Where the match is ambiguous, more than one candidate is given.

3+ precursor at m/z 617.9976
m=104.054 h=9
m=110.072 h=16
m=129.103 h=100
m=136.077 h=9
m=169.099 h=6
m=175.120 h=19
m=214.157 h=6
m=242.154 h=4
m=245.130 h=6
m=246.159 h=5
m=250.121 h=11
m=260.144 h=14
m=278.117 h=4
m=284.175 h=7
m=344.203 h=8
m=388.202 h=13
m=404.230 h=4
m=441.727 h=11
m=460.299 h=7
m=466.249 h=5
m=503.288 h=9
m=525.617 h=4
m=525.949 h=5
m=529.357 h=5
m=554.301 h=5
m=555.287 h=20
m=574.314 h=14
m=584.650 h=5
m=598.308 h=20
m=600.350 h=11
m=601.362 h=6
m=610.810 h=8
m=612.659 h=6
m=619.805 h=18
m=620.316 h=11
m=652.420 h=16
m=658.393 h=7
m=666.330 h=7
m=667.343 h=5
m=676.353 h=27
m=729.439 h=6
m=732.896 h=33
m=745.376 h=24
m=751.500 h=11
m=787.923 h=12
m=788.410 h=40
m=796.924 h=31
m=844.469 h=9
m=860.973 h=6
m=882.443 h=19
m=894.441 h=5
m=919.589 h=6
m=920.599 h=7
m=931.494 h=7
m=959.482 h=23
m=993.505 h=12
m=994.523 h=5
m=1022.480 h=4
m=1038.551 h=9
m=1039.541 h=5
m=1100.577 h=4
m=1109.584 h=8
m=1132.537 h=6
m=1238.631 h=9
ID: MKQLLEAGVHFGHQTR [very high, 99%]
Chemical formula: C81H130N26O22S; Theoretical neutral mass: 1850.9574 Da; Precursor error: +7.3 ppm; Matched intensity: 51%; Bond coverage: 11 of 15; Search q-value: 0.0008; Order not fixed by the main ion series: A7-V9, G12-H13, Q14-T15
Annotated peaks:
  104.054 imm(M)
  110.072 imm(H)
  175.120 y1
  214.157 int. QL-CO
  242.154 int. QL
  260.144 b2
  388.202 b3
  404.230 y3
  441.727 y7^2
  554.301 b10^2
  555.287 y10^2
  574.314 y15^3
  598.308 y5
  610.810 y11-H2O^2
  619.805 y11^2
  667.343 y12-H2O^2
  676.353 y12^2
  732.896 y13^2
  745.376 y6
  787.923 y14-H2O^2
  788.410 y14-NH3^2
  796.924 y14^2
  860.973 y15^2
  882.443 y7
  1109.584 y10
  1238.631 y11

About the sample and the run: Species sampled: Desulfofundulus sp. TPOSR. Sample details: strain: TPOSR (DSM 110707); genome: GCF_011393055.1; material: cells; treatment: lactate (20 mM) as electron donor; time: mid-exponential phase. Digestion protease: trypsin. Instrument: Orbitrap Exploris 480, HCD.